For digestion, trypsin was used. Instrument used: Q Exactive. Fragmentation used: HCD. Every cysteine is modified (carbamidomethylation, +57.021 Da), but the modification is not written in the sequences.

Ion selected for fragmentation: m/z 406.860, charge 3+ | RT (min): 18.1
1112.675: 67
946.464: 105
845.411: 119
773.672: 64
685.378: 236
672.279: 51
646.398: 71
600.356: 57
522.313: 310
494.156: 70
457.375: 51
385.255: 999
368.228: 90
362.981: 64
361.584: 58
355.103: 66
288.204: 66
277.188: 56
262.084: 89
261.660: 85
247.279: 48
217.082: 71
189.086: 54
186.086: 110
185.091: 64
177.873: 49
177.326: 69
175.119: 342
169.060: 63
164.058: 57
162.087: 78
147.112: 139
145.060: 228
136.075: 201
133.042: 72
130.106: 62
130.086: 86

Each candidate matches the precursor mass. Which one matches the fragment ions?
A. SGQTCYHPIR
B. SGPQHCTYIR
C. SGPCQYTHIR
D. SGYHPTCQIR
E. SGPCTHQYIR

A

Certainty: 99%
Fragment matches: 175.119 (y1); 288.204 (y2); 385.255 (y3); 522.313 (y4); 261.660 (y4^2+); 685.378 (y5); 845.411 (y6); 946.464 (y7); 145.060 (b2); 368.228 (y3-17); 186.086 (internal GQ); 262.084 (internal TC); 133.042 (imm. C(cam)); 136.075 (imm. Y)